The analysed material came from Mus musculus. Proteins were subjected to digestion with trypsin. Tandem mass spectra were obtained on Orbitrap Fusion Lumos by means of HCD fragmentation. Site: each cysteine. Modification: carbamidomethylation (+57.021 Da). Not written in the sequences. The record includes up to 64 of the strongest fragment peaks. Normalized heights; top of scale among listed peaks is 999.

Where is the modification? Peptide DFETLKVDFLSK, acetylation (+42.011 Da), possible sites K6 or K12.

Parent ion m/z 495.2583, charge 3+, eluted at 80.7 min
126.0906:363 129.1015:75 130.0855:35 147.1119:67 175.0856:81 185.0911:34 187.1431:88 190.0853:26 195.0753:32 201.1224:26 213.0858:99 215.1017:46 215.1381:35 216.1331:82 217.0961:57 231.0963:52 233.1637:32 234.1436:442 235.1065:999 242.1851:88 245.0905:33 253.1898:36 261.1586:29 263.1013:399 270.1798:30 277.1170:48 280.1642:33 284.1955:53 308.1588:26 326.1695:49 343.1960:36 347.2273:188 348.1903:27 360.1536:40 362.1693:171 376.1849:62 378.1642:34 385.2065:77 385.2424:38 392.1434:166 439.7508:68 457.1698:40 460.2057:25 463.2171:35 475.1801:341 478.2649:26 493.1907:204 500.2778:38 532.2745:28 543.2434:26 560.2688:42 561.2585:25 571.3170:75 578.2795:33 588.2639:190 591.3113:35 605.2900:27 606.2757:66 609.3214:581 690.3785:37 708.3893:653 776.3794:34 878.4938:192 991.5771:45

When tested against y2 at 234.1436, y5 at 609.3214 and y6 at 708.3893, the placement at K6 holds and the placement at K12 does not. It sits on K6: DFETLK(ac)VDFLSK.

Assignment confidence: probable, 90%
Assignments: 147.11: y1; 234.14: y2; 347.23: y3; 609.32: y5; 708.39: y6; 878.49: y7; 439.75: y7 2+; 991.58: y8; 263.10: b2; 392.14: b3; 493.19: b4; 606.28: b5; 776.38: b6; 129.10: y1-H2O; 130.09: y1-NH3; 216.13: y2-H2O; 591.31: y5-H2O; 690.38: y6-H2O; 245.09: b2-H2O; 475.18: b4-H2O; 588.26: b5-H2O; 560.27: b9-H2O 2+; 235.11: a2; 578.28: a5; 187.14: int TL-CO; 201.12: int LS; 213.09: int ET-H2O; 215.10: int VD; 215.14: int TL; 231.10: int ET; 233.16: int FL-CO; 242.19: int K(ac)V-CO; 261.16: int FL; 270.18: int K(ac)V; 277.12: int FE; 284.20: int LK(ac); 348.19: int FLS; 360.15: int FET-H2O; 362.17: int VDF; 376.18: int DFL; 378.16: int FET; 385.21: int K(ac)VD; 385.24: int TLK(ac); 463.22: int DFLS; 532.27: int K(ac)VDF; 126.09: imm K(ac)-NH3